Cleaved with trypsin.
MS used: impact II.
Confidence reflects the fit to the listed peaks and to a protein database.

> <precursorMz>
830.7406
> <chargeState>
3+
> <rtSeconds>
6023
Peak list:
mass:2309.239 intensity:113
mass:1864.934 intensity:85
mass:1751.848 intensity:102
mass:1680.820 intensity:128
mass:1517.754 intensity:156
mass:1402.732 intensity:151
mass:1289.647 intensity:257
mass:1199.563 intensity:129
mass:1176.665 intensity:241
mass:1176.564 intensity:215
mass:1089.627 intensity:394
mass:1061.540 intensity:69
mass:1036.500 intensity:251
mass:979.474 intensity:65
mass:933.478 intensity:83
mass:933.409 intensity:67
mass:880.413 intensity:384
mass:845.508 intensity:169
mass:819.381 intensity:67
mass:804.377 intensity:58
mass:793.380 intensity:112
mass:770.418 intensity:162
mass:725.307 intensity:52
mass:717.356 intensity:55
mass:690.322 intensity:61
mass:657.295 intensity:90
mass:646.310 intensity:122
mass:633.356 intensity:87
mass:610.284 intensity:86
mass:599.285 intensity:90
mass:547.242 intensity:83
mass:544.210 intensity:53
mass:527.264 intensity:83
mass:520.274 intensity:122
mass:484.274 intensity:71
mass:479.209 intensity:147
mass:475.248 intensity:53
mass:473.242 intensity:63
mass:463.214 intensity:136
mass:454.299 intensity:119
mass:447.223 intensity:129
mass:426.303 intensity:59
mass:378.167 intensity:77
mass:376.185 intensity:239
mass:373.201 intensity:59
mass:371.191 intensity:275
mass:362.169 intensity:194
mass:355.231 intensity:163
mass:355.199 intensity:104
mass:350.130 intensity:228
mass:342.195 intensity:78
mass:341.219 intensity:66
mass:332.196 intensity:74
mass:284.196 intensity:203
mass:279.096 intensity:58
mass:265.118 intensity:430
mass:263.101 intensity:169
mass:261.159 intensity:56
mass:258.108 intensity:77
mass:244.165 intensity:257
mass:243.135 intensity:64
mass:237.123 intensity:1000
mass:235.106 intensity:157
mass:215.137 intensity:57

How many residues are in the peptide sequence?
The peptide is 20 residues long.

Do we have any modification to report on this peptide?
None to report.

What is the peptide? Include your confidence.
TYVDFLAYDILDQYHIFEPK 0.99

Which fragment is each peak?
244.165 [y2]; 373.201 [y3]; 520.274 [y4]; 633.356 [y5]; 770.418 [y6]; 933.478 [y7]; 1061.540 [y8]; 1176.564 [y9]; 1289.647 [y10]; 1402.732 [y11]; 1517.754 [y12]; 1680.820 [y13]; 1751.848 [y14]; 1864.934 [y15]; 265.118 [b2]; 479.209 [b4]; 355.199 [y3-H2O]; 237.123 [a2]; 332.196 [FLA internal]; 350.130 [AYD internal]; 362.169 [VDF internal]; 376.185 [DFL internal]; 378.167 [YVD internal]; 447.223 [DFLA internal]; 463.214 [LAYD internal]; 544.210 [DQYH internal]

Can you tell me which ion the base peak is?
Assignment for m/z 237.123: a2, i.e. the first 2 residues (TY), charge 1+, minus CO.

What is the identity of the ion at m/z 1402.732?
m/z 1402.732 is assigned as y11, that is, the last 11 residues (ILDQYHIFEPK), charge 1+.

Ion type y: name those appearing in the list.
y2, y3, y4, y5, y6, y7, y8, y9, y10, y11, y12, y13, y14 and y15.